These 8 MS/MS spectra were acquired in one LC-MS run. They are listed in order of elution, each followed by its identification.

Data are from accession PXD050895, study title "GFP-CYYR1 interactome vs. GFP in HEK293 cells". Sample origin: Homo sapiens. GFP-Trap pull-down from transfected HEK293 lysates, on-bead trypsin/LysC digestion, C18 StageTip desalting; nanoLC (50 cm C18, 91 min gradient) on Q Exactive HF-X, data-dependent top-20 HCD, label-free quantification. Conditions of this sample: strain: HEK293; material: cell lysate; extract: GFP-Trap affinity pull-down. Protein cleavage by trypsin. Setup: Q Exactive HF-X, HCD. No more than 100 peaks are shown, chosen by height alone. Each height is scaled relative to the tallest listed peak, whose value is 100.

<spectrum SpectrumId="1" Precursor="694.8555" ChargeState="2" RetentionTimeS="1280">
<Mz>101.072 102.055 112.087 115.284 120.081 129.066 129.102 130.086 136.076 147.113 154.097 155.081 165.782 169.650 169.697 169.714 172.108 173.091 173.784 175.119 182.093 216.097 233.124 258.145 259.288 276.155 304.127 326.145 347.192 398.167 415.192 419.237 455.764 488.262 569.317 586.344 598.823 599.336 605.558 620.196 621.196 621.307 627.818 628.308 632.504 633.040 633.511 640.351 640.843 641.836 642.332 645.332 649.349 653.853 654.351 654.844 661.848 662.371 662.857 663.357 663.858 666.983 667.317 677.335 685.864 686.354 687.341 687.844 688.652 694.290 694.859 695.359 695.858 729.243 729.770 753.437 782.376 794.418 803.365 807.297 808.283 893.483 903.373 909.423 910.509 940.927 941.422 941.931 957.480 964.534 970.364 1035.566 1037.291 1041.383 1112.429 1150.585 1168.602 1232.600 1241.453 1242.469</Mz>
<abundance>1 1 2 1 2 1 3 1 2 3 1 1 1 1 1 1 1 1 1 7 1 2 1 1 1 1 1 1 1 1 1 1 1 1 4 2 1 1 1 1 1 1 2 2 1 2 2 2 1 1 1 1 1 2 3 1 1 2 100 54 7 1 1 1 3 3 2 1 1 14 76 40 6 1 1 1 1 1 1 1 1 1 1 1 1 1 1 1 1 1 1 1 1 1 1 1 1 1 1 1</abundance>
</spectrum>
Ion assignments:
* 101.072 = a2
* 112.087 = Imm-R-NH3
* 129.066 = b2
* 175.119 = y1
* 216.097 = b3
* 326.145 = b4-H2O
* 398.167 = b5-NH3
* 415.192 = b5
* 569.317 = y5-NH3
* 586.344 = y5
* 640.351 = y6-NH3
* 662.857 = p-CH4SO²⁺
* 663.357 = p-CH4SO²⁺ isotope
* 663.858 = p-CH4SO²⁺ 2nd isotope
* 685.864 = p-H2O²⁺
* 686.354 = p-NH3²⁺
* 694.859 = p²⁺
* 695.359 = p²⁺ isotope
* 695.858 = p²⁺ 2nd isotope
* 753.437 = y7-NH3
* 803.365 = b9
* 957.480 = y9-NH3
Plausible peptides: {"GASQAGM[Oxidation]LAPGTRR": 0.90}
Protein: Calponin-3 (CNN3, Q15417) | Order not shown by the fragments: G1-A2, Q4-A5, G6-A9, P10-R13

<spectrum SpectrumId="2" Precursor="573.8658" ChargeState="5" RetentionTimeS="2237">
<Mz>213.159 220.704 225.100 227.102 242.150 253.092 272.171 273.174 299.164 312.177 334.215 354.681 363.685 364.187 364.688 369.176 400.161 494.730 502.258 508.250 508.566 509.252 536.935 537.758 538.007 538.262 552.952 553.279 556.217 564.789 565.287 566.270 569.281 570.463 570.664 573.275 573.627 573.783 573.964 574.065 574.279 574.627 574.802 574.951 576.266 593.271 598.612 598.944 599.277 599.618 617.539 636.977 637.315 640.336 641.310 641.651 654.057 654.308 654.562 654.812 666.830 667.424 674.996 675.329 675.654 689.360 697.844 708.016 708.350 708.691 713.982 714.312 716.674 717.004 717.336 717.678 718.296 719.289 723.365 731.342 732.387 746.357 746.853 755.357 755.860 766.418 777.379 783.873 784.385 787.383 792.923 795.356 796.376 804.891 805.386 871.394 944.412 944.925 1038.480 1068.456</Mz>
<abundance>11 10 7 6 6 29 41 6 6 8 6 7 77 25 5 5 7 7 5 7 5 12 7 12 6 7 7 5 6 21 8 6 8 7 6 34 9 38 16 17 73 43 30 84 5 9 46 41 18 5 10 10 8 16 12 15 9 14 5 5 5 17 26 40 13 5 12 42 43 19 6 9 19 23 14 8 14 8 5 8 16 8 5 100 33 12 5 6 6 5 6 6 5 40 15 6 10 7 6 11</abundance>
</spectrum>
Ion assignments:
* 225.100 = a2
* 253.092 = b2
* 299.164 = y4²⁺
* 312.177 = y2
* 354.681 = y5-H2O²⁺
* 363.685 = y5²⁺
* 364.187 = y5²⁺ isotope
* 364.688 = y5²⁺ 2nd isotope
* 400.161 = b3
* 494.730 = y7²⁺
* 566.270 = y13³⁺
* 570.463 = p-NH3⁵⁺
* 570.664 = p-NH3⁵⁺ isotope
* 576.266 = b10-H2O²⁺
* 598.612 = y14³⁺
* 598.944 = y14³⁺ isotope
* 599.277 = y14³⁺ 2nd isotope
* 641.310 = y15³⁺
* 713.982 = b18³⁺
* 714.312 = b18³⁺ isotope
* 716.674 = y17³⁺
* 717.004 = y17³⁺ isotope
* 717.336 = y17³⁺ 2nd isotope
* 718.296 = b6
Plausible peptides: {"DHFGFNPEKPWGHRGDFDEREHR": 0.99}
Protein: SR-related and CTD-associated factor 8 (SCAF8, Q9UPN6) | Order not shown by the fragments: D1-H2, G4-N6, P7-E8, W11-D16, F17-D18, R20-E21, H22-R23

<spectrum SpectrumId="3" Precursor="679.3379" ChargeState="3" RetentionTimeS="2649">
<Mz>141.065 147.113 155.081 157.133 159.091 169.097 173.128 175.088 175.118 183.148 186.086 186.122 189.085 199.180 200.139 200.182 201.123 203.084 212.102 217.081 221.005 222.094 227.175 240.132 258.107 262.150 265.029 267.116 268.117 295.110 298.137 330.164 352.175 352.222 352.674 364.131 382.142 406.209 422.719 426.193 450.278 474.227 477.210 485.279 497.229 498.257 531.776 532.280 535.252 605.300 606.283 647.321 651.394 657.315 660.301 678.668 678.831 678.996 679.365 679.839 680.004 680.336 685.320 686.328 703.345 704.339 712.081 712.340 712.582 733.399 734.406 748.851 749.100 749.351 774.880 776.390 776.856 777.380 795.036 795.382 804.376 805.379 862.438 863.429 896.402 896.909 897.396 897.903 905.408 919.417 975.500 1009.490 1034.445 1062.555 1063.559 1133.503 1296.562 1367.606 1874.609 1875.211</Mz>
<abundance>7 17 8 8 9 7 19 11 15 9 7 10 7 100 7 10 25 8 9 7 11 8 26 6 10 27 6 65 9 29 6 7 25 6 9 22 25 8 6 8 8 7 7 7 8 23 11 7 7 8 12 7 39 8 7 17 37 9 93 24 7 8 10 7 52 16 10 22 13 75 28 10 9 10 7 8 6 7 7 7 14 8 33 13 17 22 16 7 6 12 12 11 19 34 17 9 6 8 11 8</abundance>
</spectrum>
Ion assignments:
* 147.113 = y1
* 199.180 = a2
* 200.182 = a2 isotope
* 227.175 = b2
* 298.137 = internal PAE
* 352.175 = y6²⁺
* 352.674 = y6²⁺ isotope
* 406.209 = y3
* 426.193 = internal PAEQ
* 535.252 = y4
* 606.283 = y5
* 651.394 = b6-H2O
* 685.320 = y6-H2O
* 686.328 = y6-H2O isotope
* 703.345 = y6
* 776.856 = y14²⁺
* 804.376 = y7
* 805.379 = y7 isotope
* 896.402 = y16-H2O²⁺
* 896.909 = y16-NH3²⁺
* 905.408 = y16²⁺
* 919.417 = y8
* 1034.445 = y9
* 1133.503 = y10
* 1296.562 = y11
* 1367.606 = y12
Plausible peptides: {"LIQEGKAYVDDTPAEQMK": 0.99}
Protein: Bifunctional glutamate/proline--tRNA ligase (EPRS1, P07814) | Order not shown by the fragments: Q3-E4, G5-K6, Q16-M17
Looks chimeric with: MYSIEPADRFK, 2+, precursor 678.83. Ions: b2 295.110, b3 382.142, y3 450.278, y6 733.399, y7 862.438, y9 1062.555

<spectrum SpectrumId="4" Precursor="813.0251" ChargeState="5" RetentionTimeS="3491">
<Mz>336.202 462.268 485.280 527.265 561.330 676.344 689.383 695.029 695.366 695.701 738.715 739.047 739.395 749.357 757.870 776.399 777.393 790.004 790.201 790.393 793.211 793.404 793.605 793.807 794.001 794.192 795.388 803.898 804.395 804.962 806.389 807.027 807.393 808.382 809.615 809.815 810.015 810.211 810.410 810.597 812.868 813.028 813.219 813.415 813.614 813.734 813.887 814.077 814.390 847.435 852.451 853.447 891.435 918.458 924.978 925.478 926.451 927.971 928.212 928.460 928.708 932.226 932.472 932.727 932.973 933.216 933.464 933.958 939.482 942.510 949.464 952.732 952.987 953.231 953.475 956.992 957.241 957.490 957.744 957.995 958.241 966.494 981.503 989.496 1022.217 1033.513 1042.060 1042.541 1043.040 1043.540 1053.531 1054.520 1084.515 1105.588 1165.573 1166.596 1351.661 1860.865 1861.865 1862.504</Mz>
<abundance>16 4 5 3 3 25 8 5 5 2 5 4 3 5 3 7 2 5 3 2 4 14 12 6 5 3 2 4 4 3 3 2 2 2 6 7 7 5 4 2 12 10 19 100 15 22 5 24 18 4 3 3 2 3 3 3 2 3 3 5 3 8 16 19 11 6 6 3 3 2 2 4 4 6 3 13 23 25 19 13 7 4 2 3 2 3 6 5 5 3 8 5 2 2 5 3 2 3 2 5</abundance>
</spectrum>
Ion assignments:
* 336.202 = b3
* 527.265 = y9²⁺
* 561.330 = y5
* 689.383 = y6
* 695.029 = y18³⁺
* 695.366 = y18³⁺ isotope
* 695.701 = y18³⁺ 2nd isotope
* 739.395 = y13²⁺
* 809.615 = p-NH3⁵⁺
* 809.815 = p-NH3⁵⁺ isotope
* 810.015 = p-NH3⁵⁺ 2nd isotope
* 810.211 = p-NH3⁵⁺ 3rd isotope
* 852.451 = y7
* 853.447 = y7 isotope
* 924.978 = y16²⁺
* 925.478 = y16²⁺ isotope
* 949.464 = y8-NH3
* 966.494 = y8
* 981.503 = b17-NH3²⁺
* 1033.513 = y18-NH3²⁺
* 1042.060 = y18²⁺
* 1053.531 = y9
* 1166.596 = y10
Plausible peptides: {"VHVGDEDFVHLRVFQSLPHENKPLTLSNYQTNKAK": 0.90}
Protein: Cystatin-B (CSTB, P04080) | Order not shown by the fragments: V1-V3, G4-L17, P18-H19, E20-K22, P23-T25, T31-K35

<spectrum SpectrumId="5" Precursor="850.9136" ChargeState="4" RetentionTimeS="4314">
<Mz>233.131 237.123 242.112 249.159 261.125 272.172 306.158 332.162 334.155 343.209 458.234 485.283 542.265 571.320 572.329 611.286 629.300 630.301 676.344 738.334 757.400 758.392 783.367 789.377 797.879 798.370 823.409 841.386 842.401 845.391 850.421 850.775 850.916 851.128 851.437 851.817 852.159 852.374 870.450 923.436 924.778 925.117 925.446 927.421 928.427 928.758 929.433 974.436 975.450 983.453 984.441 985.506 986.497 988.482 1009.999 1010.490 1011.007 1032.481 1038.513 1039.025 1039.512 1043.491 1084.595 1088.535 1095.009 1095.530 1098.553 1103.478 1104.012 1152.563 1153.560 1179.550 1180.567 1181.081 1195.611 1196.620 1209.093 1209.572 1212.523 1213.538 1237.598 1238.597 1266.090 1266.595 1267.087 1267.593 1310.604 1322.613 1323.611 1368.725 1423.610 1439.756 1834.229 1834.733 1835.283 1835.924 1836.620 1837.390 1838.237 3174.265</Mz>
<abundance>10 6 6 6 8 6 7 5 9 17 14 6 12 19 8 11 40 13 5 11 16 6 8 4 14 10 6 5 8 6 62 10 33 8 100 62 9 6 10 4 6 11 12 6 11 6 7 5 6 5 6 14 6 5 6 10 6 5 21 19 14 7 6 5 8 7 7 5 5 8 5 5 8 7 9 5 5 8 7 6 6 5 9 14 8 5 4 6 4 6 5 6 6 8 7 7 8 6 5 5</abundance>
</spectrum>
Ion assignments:
* 242.112 = internal SPG
* 272.172 = y2
* 343.209 = y3
* 458.234 = y4
* 542.265 = b5
* 571.320 = y5
* 572.329 = y5 isotope
* 611.286 = b6-H2O
* 629.300 = b6
* 630.301 = b6 isotope
* 757.400 = y6
* 783.367 = b8
* 850.916 = p⁴⁺
* 924.778 = y30³⁺
* 925.117 = y30³⁺ isotope
* 925.446 = y30³⁺ 2nd isotope
* 927.421 = b10
* 974.436 = b23-NH3²⁺
* 984.441 = b11
* 985.506 = y8
* 1009.999 = y19²⁺
* 1038.513 = y20²⁺
* 1095.009 = b26-NH3²⁺
* 1103.478 = b26²⁺
* 1180.567 = y24²⁺
* 1209.093 = y25²⁺
* 1212.523 = b15
* 1237.598 = y26²⁺
* 1266.090 = b29²⁺
* 1266.595 = b29²⁺ isotope
* 1267.087 = b29²⁺ 2nd isotope
* 1267.593 = b29²⁺ 3rd isotope
* 1322.613 = b30²⁺
Plausible peptides: {"RNEAASPGSGGGGGGLGPGAHGYGPSPIDLWLDAPR": 0.99}
Protein: Homeobox protein Hox-A10 (HOXA10, P31260) | Order not shown by the fragments: R1-A5, P7-G8, S9-G10, P18-S26, P27-I28, P35-R36

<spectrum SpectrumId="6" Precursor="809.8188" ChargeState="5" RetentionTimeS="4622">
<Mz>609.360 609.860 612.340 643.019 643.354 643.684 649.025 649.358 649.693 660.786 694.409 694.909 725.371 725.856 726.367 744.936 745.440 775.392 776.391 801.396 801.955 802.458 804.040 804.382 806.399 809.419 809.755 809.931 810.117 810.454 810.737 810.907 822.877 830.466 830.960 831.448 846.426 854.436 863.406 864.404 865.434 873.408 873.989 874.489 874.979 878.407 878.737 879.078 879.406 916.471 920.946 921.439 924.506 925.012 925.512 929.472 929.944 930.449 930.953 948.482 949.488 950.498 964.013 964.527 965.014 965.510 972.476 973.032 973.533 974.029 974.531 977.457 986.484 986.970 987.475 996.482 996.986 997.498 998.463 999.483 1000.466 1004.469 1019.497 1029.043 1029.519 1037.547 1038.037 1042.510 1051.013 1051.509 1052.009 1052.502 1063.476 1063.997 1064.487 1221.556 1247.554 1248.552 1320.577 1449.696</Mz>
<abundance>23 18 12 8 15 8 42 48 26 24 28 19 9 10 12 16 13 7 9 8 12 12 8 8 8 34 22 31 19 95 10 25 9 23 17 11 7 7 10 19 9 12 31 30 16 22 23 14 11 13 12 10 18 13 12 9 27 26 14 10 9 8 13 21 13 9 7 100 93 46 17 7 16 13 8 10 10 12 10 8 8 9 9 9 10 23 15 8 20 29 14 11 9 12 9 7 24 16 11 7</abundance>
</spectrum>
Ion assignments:
* 609.360 = y12²⁺
* 609.860 = y12²⁺ isotope
* 649.025 = y20³⁺
* 649.358 = y20³⁺ isotope
* 649.693 = y20³⁺ 2nd isotope
* 694.409 = y14²⁺
* 694.909 = y14²⁺ isotope
* 744.936 = y15²⁺
* 745.440 = y15²⁺ isotope
* 801.955 = y16²⁺
* 802.458 = y16²⁺ isotope
* 822.877 = b15²⁺
* 830.466 = y17²⁺
* 864.404 = b16-H2O²⁺
* 873.408 = b16²⁺
* 873.989 = y18²⁺
* 874.489 = y18²⁺ isotope
* 920.946 = b17-H2O²⁺
* 921.439 = b17-H2O²⁺ isotope
* 924.506 = y19²⁺
* 925.012 = y19²⁺ isotope
* 925.512 = y19²⁺ 2nd isotope
* 929.944 = b17²⁺
* 930.449 = b17²⁺ isotope
* 930.953 = b17²⁺ 2nd isotope
* 964.527 = y20-NH3²⁺
* 973.032 = y20²⁺
* 973.533 = y20²⁺ isotope
* 974.029 = y20²⁺ 2nd isotope
* 974.531 = y20²⁺ 3rd isotope
* 986.484 = b18²⁺
* 1029.043 = y21-NH3²⁺
* 1037.547 = y21²⁺
* 1051.013 = b19²⁺
* 1051.509 = b19²⁺ isotope
* 1052.009 = b19²⁺ 2nd isotope
* 1052.502 = b19²⁺ 3rd isotope
* 1247.554 = b11
* 1248.552 = b11 isotope
Plausible peptides: {"M[Oxidation]IEDAERDGTLKPGDTIIEPTSGNTGIGLALAAAVRGYR": 0.90}
Protein: Cystathionine beta-synthase (CBS, P35520) | Order not shown by the fragments: M1-L11, K12-D15, G26-I27, G28-R39

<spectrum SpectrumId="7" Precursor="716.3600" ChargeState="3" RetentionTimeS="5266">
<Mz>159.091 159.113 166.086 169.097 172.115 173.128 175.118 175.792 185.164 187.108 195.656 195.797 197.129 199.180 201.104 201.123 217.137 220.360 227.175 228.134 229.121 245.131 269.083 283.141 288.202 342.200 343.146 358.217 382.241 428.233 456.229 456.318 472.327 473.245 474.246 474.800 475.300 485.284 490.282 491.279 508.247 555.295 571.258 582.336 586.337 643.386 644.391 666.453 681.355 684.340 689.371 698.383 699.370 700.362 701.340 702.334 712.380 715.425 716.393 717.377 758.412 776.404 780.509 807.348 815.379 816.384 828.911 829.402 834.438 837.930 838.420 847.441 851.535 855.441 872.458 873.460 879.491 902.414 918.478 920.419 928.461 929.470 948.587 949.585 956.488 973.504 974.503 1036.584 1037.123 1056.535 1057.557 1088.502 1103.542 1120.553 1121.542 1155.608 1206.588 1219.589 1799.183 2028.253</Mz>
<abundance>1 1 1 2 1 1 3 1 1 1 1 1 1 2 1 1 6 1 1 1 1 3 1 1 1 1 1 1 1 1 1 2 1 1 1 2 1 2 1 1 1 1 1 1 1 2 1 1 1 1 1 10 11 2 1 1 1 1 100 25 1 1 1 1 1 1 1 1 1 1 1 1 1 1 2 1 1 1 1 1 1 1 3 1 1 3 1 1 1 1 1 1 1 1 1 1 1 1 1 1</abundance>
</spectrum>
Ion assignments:
* 175.118 = y1
* 217.137 = a2
* 228.134 = internal GGI
* 245.131 = b2
* 288.202 = y2
* 342.200 = internal LLD
* 343.146 = internal PMGG
* 358.217 = b3
* 456.229 = internal PMGGI
* 472.327 = y4
* 473.245 = b4
* 474.246 = b4 isotope
* 555.295 = internal PMGGIV
* 643.386 = y6
* 644.391 = y6 isotope
* 701.340 = b6
* 758.412 = y7
* 815.379 = b8
* 816.384 = b8 isotope
* 828.911 = y16-H2O²⁺
* 829.402 = y16-NH3²⁺
* 837.930 = y16²⁺
* 855.441 = y8-NH3
* 872.458 = y8
* 873.460 = y8 isotope
* 928.461 = b9
* 929.470 = b9 isotope
* 956.488 = y9-NH3
* 973.504 = y9
* 974.503 = y9 isotope
* 1056.535 = y10-CH4SO
* 1120.553 = y10
* 1155.608 = y11-CH4SO
* 1219.589 = y11
Plausible peptides: {"MLLDPMGGIVM[Oxidation]TNDGNAILR": 0.99}
Protein: T-complex protein 1 subunit gamma (CCT3, P49368) | Order not shown by the fragments: M1-L2, P5-M6, G15-N16, A17-I18
Looks chimeric with: TSSTDLSDIPALPANPIPVIK, 3+, precursor 717.06. Ions: y4 456.318, y6 666.453, y8 851.535, b9 920.419, y9 948.587, b11 1088.502

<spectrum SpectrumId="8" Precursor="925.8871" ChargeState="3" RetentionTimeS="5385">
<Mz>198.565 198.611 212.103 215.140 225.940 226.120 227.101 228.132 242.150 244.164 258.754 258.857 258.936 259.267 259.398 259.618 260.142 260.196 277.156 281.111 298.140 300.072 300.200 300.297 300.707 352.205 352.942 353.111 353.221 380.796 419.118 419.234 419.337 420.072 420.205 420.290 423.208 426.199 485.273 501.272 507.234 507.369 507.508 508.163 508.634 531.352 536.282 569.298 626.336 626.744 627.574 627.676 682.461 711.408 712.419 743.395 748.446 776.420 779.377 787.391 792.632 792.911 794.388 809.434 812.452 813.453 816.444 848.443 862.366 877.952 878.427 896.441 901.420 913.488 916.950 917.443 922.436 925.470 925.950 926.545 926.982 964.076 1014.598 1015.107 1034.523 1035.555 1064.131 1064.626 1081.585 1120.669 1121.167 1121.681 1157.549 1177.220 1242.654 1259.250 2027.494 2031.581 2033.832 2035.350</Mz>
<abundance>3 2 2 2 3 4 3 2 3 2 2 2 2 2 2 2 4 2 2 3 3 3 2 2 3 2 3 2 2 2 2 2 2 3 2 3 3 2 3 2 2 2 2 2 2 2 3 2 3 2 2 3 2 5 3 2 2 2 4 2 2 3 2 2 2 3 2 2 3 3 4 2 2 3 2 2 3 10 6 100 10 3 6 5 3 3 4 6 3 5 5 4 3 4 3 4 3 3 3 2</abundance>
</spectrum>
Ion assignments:
* 212.103 = b3²⁺
* 260.142 = b2
* 260.196 = y2
* 423.208 = b3
* 531.352 = y5
* 536.282 = b4
* 748.446 = b6
* 964.076 = y21²⁺
* 1014.598 = y22²⁺
* 1015.107 = y22²⁺ isotope
* 1064.131 = y23²⁺
* 1064.626 = b22-H2O²⁺
* 1120.669 = y24²⁺
* 1121.167 = y24²⁺ isotope
* 1177.220 = y25²⁺
Plausible peptides: {"MKYILVTGGVISGIGKGIIASSVGTILK": 0.90}
Protein: CTP synthase 1 (CTPS1, P17812) | Order not shown by the fragments: M1-K2, G8-V23, G24-I26, L27-K28